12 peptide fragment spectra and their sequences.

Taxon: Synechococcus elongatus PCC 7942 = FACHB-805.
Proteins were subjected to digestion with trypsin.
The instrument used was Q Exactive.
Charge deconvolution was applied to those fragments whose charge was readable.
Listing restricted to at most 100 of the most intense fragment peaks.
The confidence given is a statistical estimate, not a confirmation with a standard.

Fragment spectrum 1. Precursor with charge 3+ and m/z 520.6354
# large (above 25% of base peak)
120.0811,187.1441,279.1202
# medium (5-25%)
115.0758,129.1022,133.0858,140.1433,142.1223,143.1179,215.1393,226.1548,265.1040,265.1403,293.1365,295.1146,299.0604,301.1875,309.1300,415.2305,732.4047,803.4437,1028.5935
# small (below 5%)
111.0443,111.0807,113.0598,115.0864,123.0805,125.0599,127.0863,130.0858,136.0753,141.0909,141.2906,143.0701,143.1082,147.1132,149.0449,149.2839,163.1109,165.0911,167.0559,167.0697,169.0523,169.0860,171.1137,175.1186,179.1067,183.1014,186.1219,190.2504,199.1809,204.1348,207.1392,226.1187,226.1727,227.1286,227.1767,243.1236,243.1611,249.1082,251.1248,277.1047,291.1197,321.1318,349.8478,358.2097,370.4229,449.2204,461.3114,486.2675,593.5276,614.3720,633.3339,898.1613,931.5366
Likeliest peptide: TILGFPKAVFAGGPGK
Est. probability: 99%
Other candidates: none
PTMs: none | Chemical formula: C75H118N18O18 | Monoisotopic mass: 1558.8871 Da | Precursor error: -1.8 ppm | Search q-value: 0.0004 | Species: Synechococcus elongatus | Observed mass: 1558.884 Da
Peak labels: [(147.11, "y1"), (204.13, "y2"), (301.19, "y3"), (358.21, "y4"), (415.23, "y5"), (486.27, "y6"), (633.33, "y7"), (732.40, "y8"), (803.44, "y9"), (931.54, "y10"), (1028.59, "y11"), (215.14, "b2"), (129.10, "y1-H2O"), (130.09, "y1-NH3"), (186.12, "y2-H2O"), (187.14, "a2"), (143.12, "int LG-CO"), (171.11, "int LG"), (199.18, "int IL-CO"), (226.15, "int PK"), (227.18, "int IL"), (120.08, "imm(F)")]

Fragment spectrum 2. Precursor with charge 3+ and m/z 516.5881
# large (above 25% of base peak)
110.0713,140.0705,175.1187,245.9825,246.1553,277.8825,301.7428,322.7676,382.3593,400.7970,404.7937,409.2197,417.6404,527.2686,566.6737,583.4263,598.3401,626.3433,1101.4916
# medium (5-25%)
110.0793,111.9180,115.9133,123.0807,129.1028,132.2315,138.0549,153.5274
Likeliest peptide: RGQANVTQM[+15.9949]HYAR
Est. probability: 90%
Other candidates: none
PTMs: oxidation on M9 | Chemical formula: C63H102N24O20S | Monoisotopic mass: 1546.7423 Da | Precursor error: +0.1 ppm | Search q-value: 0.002 | Observed mass: 1546.742 Da
Peak labels: [(175.12, "y1"), (246.16, "y2"), (409.22, "y3"), (527.27, "b5"), (626.34, "b6"), (598.34, "a6"), (110.07, "imm(H)")]

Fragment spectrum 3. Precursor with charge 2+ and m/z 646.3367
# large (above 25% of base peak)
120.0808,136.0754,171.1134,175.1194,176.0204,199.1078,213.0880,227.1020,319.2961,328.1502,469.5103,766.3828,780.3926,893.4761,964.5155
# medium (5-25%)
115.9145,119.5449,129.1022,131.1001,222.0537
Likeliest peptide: TPEAITANATFR
Est. probability: 90%
Other candidates: none
PTMs: none | Chemical formula: C56H90N16O19 | Monoisotopic mass: 1290.6568 Da | Precursor error: +1.6 ppm | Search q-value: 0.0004 | Observed mass: 1290.659 Da
Peak labels: [(175.12, "y1"), (780.39, "y7"), (893.48, "y8"), (964.52, "y9"), (199.11, "b2"), (328.15, "b3"), (171.11, "a2"), (227.10, "int PE"), (120.08, "imm(F)")]

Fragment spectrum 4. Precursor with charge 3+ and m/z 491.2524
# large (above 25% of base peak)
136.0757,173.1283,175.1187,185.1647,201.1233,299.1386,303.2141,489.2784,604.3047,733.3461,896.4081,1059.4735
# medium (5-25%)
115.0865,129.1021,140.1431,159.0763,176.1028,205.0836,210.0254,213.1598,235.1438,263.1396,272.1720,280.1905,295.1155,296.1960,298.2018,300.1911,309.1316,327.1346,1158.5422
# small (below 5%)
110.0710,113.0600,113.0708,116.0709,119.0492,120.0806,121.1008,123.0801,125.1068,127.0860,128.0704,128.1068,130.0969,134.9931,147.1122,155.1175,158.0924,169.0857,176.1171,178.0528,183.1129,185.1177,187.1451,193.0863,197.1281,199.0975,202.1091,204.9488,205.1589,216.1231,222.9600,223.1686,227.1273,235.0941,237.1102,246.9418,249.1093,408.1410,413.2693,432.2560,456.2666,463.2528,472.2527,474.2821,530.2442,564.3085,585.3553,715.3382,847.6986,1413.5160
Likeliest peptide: ISLVYYEDGEKR
Est. probability: 99%
Other candidates: none
PTMs: none | Chemical formula: C66H102N16O22 | Monoisotopic mass: 1470.7355 Da | Precursor error: -0.1 ppm | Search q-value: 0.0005 | Observed mass: 1470.735 Da
Peak labels: [(175.12, "y1"), (303.21, "y2"), (432.26, "y3"), (489.28, "y4"), (604.30, "y5"), (733.35, "y6"), (896.41, "y7"), (1059.47, "y8"), (530.24, "y8^2+"), (1158.54, "y9"), (201.12, "b2"), (158.09, "y1-NH3"), (472.25, "y4-NH3"), (715.34, "y6-H2O"), (183.11, "b2-H2O"), (296.20, "b3-H2O"), (173.13, "a2"), (185.16, "int LV-CO"), (213.16, "int LV"), (235.14, "int VY-CO"), (263.14, "int VY"), (299.14, "int YY-CO"), (300.19, "int SLV"), (327.13, "int YY"), (408.14, "int YED"), (463.25, "int SLVY"), (136.08, "imm(Y)")]

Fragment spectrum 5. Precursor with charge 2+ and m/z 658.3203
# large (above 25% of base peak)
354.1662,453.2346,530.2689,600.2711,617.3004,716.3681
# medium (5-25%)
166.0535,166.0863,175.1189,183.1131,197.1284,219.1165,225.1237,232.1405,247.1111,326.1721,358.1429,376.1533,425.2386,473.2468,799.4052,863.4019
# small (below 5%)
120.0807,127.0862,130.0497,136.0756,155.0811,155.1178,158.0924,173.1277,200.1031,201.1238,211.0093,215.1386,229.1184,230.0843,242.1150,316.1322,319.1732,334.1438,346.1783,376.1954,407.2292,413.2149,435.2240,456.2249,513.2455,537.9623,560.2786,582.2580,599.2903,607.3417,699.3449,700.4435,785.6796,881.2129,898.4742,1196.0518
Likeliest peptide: [-17.0265]-QLEVM[+15.9949]VSGPGSGR
Est. probability: 99%
Other candidates: none
PTMs: cyclisation to pyroglutamate on the N-terminus and oxidation on M5 | Chemical formula: C54H90N16O20S | Monoisotopic mass: 1314.6238 Da | Precursor error: +1.7 ppm | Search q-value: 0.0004 | Species: Synechococcus elongatus | Observed mass: 1314.626 Da
Peak labels: [(175.12, "y1"), (232.14, "y2"), (319.17, "y3"), (376.20, "y4"), (473.25, "y5"), (530.27, "y6"), (617.30, "y7"), (716.37, "y8"), (863.40, "y9"), (225.12, "b2"), (354.17, "b3"), (453.23, "b4"), (600.27, "b5"), (699.34, "b6"), (158.09, "y1-NH3"), (456.22, "y5-NH3"), (513.25, "y6-NH3"), (599.29, "y7-H2O"), (799.41, "y9-CH4SO"), (898.47, "y10-CH4SO"), (435.22, "b4-H2O"), (582.26, "b5-H2O"), (197.13, "a2"), (326.17, "a3"), (425.24, "a4"), (127.09, "int GP-CO"), (155.08, "int GP"), (201.12, "int EV-CO"), (219.12, "int VM[+15.9949]-CO"), (229.12, "int EV"), (242.12, "int SGP"), (247.11, "int VM[+15.9949]"), (316.13, "int M[+15.9949]VS-H2O"), (334.14, "int M[+15.9949]VS"), (346.18, "int VM[+15.9949]V"), (358.14, "int EVM[+15.9949]-H2O"), (376.15, "int EVM[+15.9949]")]

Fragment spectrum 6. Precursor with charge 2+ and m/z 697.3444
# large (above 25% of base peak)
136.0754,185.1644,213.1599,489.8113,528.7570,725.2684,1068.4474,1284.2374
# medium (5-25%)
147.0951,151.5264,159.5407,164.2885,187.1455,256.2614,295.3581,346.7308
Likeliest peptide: IVITLEC[+57.0215]TEC[+57.0215]R
Est. probability: 90%
Other candidates: none
PTMs: carbamidomethylation on C7 and carbamidomethylation on C10 | Chemical formula: C57H100N16O20S2 | Monoisotopic mass: 1392.6741 Da | Precursor error: +0.1 ppm | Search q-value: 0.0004 | Species: Synechococcus elongatus | Observed mass: 1392.674 Da
Peak labels: [(725.27, "y5"), (1068.45, "y8"), (213.16, "b2"), (185.16, "a2")]

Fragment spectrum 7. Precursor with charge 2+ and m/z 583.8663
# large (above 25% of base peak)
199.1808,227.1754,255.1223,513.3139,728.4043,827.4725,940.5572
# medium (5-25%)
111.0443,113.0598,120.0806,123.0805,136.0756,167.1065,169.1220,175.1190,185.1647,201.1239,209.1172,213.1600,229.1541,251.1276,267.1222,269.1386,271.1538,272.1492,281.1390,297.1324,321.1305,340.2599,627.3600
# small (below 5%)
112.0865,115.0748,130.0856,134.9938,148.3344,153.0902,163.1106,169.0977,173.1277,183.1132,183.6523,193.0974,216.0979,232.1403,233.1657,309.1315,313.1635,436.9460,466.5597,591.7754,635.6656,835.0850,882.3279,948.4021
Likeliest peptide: LLIVTNPAIGR
Est. probability: 99%
Other candidates: none
PTMs: none | Chemical formula: C53H95N15O14 | Monoisotopic mass: 1165.7183 Da | Precursor error: -0.2 ppm | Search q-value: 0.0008 | Species: Synechococcus sp. | Observed mass: 1165.718 Da
Peak labels: [(175.12, "y1"), (232.14, "y2"), (513.31, "y5"), (627.36, "y6"), (728.40, "y7"), (827.47, "y8"), (940.56, "y9"), (227.18, "b2"), (340.26, "b3"), (199.18, "a2"), (169.10, "int PA"), (173.13, "int VT-CO"), (183.11, "int VT-H2O"), (185.16, "int IV-CO"), (201.12, "int VT"), (213.16, "int IV"), (216.10, "int TN"), (112.09, "imm(R-NH3)")]

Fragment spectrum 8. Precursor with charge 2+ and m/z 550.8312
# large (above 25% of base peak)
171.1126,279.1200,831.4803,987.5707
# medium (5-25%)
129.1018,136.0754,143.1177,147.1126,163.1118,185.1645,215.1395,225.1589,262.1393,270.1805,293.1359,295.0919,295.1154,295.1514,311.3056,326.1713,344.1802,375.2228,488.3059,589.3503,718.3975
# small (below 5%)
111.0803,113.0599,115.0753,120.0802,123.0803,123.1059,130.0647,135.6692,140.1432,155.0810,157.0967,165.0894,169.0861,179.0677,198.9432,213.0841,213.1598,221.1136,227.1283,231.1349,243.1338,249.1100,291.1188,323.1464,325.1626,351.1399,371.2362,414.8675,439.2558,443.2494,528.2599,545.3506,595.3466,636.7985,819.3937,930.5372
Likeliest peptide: IGVIETLLDK
Est. probability: 99%
Other candidates: none
PTMs: none | Chemical formula: C50H89N11O16 | Monoisotopic mass: 1099.6489 Da | Precursor error: -0.9 ppm | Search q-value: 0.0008 | Observed mass: 1099.648 Da
Peak labels: [(147.11, "y1"), (262.14, "y2"), (375.22, "y3"), (488.31, "y4"), (589.35, "y5"), (718.40, "y6"), (831.48, "y7"), (987.57, "y9"), (171.11, "b2"), (270.18, "b3"), (129.10, "y1-H2O"), (595.35, "b6-H2O"), (143.12, "a2"), (326.17, "int IET-H2O"), (344.18, "int IET"), (443.25, "int VIET")]

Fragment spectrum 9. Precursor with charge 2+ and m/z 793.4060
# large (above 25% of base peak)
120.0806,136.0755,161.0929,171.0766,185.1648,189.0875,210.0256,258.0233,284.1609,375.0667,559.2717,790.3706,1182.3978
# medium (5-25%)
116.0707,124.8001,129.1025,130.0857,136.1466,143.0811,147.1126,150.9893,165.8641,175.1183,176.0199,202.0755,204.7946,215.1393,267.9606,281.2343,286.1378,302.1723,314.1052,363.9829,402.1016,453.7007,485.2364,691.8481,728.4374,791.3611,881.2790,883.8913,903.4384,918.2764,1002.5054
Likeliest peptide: LGDAGAVVLGSSPEEGK
Est. probability: 90%
Other candidates: none
PTMs: none | Chemical formula: C67H112N18O26 | Monoisotopic mass: 1584.7995 Da | Precursor error: -1.3 ppm | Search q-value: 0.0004 | Observed mass: 1584.797 Da
Peak labels: [(147.11, "y1"), (559.27, "y5"), (790.37, "y8"), (903.44, "y9"), (1002.51, "y10"), (286.14, "b3"), (485.24, "b6"), (129.10, "y1-H2O"), (130.09, "y1-NH3")]

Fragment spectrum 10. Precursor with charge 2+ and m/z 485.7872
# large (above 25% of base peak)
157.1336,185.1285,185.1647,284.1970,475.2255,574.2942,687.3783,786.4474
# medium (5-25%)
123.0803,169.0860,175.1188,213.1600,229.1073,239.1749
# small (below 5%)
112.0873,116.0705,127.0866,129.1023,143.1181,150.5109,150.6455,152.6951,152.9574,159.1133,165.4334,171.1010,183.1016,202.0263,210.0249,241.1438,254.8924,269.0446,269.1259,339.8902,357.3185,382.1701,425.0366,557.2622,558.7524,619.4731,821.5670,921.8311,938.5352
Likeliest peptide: AIVIVGNER
Est. probability: 99%
Other candidates: none
PTMs: none | Chemical formula: C42H75N13O13 | Monoisotopic mass: 969.5607 Da | Precursor error: -0.9 ppm | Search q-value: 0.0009 | Species: Synechococcus elongatus | Observed mass: 969.560 Da
Peak labels: [(175.12, "y1"), (475.23, "y4"), (574.29, "y5"), (687.38, "y6"), (786.45, "y7"), (185.13, "b2"), (284.20, "b3"), (557.26, "y5-NH3"), (157.13, "a2"), (185.16, "int IV-CO"), (213.16, "int IV"), (112.09, "imm(R-NH3)")]

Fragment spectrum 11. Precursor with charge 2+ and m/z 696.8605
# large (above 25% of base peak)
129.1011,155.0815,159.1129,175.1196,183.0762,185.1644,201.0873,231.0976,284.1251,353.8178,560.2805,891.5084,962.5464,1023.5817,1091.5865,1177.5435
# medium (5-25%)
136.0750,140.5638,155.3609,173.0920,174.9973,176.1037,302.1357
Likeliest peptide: EATEAGAAGLAYIR
Est. probability: 90%
Other candidates: none
PTMs: none | Chemical formula: C60H97N17O21 | Monoisotopic mass: 1391.7045 Da | Precursor error: +1.4 ppm | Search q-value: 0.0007 | Observed mass: 1391.706 Da
Peak labels: [(175.12, "y1"), (891.51, "y9"), (962.55, "y10"), (1091.59, "y11"), (201.09, "b2"), (302.14, "b3"), (183.08, "b2-H2O"), (284.13, "b3-H2O"), (173.09, "a2"), (231.10, "int TE"), (136.08, "imm(Y)")]

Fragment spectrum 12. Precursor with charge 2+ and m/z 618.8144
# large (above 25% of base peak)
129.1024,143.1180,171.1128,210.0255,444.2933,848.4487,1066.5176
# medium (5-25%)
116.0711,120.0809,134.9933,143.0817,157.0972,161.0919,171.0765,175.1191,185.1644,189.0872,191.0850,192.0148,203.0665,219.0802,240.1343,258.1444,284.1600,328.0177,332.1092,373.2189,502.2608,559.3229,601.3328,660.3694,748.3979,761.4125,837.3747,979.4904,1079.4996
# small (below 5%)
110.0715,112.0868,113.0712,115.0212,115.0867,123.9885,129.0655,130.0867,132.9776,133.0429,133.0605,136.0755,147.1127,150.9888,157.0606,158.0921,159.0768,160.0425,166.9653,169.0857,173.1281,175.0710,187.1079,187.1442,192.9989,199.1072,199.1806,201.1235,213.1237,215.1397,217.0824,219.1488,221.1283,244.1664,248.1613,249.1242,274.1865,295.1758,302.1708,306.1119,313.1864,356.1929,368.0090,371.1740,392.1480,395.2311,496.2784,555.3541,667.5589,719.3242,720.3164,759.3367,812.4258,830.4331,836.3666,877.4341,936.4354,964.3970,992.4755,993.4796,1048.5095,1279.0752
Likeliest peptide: AVSMSTTDGLVR
Est. probability: 99%
Other candidates: none
PTMs: none | Chemical formula: C50H89N15O19S | Monoisotopic mass: 1235.6180 Da | Precursor error: -3.0 ppm | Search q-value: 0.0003 | Species: Synechococcus elongatus | Observed mass: 1235.614 Da
Peak labels: [(175.12, "y1"), (274.19, "y2"), (444.29, "y4"), (559.32, "y5"), (660.37, "y6"), (761.41, "y7"), (848.45, "y8"), (979.49, "y9"), (1066.52, "y10"), (171.11, "b2"), (258.14, "b3"), (158.09, "y1-NH3"), (830.43, "y8-H2O"), (1048.51, "y10-H2O"), (240.13, "b3-H2O"), (371.17, "b4-H2O"), (143.12, "a2"), (306.11, "int SMS"), (112.09, "imm(R-NH3)")]